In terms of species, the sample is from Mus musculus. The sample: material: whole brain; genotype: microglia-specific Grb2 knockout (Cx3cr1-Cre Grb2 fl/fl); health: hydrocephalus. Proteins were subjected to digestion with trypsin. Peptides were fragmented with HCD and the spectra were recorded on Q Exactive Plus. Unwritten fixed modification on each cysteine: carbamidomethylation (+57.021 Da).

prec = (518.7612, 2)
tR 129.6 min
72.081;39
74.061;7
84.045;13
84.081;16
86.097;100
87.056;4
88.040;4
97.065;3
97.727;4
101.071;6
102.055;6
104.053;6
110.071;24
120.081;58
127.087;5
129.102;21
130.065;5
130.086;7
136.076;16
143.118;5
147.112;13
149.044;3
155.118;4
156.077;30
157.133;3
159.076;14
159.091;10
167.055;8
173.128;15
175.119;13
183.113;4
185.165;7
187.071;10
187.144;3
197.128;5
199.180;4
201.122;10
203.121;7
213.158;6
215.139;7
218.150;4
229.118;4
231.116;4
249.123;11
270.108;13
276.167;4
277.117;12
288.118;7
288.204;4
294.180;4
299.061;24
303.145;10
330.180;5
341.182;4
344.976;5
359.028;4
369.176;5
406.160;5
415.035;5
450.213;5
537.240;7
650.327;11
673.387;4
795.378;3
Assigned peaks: 156.08 [y1+], 303.15 [y2+], 450.21 [y3+], 537.24 [y4+], 650.33 [y5+], 187.07 [b2+], 288.12 [b3+], 270.11 [b3-H2O+], 369.18 [b4-H2O+], 88.04 [a1+], 159.08 [a2+], 173.13 [int(TV-CO)], 183.11 [int(TV-H2O)], 185.17 [int(VL-CO)], 201.12 [int(TV)], 213.16 [int(VL)], 72.08 [imm(V)], 74.06 [imm(T)], 86.10 [imm(L/I)], 110.07 [imm(H)], 120.08 [imm(F)]
Candidate: DATVLSFFH (0.99)
PTMs: none; Calculated mass: 1035.5025 Da; Mass error: +5.1 ppm; Share of listed intensity explained: 56%; Bond coverage: 7 of 8; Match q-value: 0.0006; Species: Mus musculus